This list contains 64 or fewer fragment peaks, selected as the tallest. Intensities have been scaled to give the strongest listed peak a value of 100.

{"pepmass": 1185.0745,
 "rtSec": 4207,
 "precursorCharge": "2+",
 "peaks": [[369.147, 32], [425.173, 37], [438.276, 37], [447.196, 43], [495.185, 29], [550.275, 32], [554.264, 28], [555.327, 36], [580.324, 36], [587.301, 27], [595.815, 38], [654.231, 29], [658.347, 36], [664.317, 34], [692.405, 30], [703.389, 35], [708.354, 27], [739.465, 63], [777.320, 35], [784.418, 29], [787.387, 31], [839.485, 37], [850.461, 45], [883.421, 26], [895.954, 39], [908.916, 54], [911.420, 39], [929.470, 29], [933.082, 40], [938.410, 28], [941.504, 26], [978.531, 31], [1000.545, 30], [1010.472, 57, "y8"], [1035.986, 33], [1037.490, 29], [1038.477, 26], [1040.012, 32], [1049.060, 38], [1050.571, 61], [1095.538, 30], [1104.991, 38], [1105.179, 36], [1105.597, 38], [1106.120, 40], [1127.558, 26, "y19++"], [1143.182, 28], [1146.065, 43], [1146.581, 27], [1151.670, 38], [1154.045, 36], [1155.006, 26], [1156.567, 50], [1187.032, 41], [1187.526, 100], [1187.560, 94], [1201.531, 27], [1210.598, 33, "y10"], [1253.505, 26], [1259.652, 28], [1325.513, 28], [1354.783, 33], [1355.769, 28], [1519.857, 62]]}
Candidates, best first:
1. DSLEKQEESITVQTM[+15.9949]MNTLR (35%)
2. DSLEKQEESITVQTMM[+15.9949]NTLR (20%)
The peaks do not settle the modification site.

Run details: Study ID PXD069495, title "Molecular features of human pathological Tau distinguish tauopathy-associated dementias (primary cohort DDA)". Source species: Homo sapiens. Sample details: material: cerebral cortex; clinical group: Alzheimer disease; extract: sarkosyl-insoluble fraction. Protease used: trypsin. Instrument of acquisition: timsTOF Pro.